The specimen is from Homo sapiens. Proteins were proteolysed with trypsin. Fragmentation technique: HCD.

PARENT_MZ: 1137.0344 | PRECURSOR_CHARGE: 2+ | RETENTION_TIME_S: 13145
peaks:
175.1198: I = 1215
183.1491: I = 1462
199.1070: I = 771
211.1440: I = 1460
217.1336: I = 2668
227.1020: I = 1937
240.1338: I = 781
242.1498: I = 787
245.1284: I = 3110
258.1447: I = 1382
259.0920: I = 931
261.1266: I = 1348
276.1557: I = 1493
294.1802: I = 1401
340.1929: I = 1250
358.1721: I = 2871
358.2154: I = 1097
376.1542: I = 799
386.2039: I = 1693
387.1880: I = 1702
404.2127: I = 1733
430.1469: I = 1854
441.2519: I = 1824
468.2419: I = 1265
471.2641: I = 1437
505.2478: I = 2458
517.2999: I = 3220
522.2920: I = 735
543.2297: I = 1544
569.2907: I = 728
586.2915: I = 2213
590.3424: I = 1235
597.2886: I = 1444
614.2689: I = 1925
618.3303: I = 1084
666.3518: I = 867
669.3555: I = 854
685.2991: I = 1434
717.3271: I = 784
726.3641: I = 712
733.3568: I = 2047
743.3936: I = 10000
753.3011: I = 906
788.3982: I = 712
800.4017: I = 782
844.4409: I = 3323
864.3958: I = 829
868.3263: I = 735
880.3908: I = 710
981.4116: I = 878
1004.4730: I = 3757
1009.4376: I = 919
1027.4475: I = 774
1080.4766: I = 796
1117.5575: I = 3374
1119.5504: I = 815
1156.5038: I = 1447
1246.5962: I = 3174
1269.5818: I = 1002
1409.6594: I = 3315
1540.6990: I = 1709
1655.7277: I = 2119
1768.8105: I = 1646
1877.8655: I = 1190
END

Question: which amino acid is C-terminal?
Lysine, i.e. K.

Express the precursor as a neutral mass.
In daltons, 2272.054, from (m/z − 1.00728) × 2.

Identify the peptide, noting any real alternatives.
FPLM(+15.99)LDMYELC(+57.02)TPELQEK 99%

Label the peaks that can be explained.
int. PL-CO = 183.1491; int. TP = 199.1070; int. PL = 211.1440; a(2) = 217.1336; int. PE = 227.1020; int. LQ = 242.1498; b(2) = 245.1284; y(2)-H2O = 258.1447; int. LM(+15.99) = 261.1266; y(2) = 276.1557; b(3) = 358.2154; int. M(+15.99)LD = 376.1542; y(3)-H2O = 386.2039; y(3)-NH3 = 387.1880; y(3) = 404.2127; b(4)-CH4SO = 441.2519; int. PELQ = 468.2419; int. PLM(+15.99)L = 471.2641; b(4) = 505.2478; y(4) = 517.2999; int. PLM(+15.99)LD = 586.2915; int. PELQE = 597.2886; b(5) = 618.3303; b(6)-CH4SO = 669.3555; int. PLM(+15.99)LDM = 717.3271; y(6)-NH3 = 726.3641; b(6) = 733.3568; y(6) = 743.3936; b(7)-CH4SO = 800.4017; y(7) = 844.4409; b(7) = 864.3958; y(8) = 1004.4730; y(9) = 1117.5575; b(9) = 1156.5038; y(10) = 1246.5962; b(10) = 1269.5818; y(11) = 1409.6594; y(12) = 1540.6990; y(13) = 1655.7277; y(14) = 1768.8105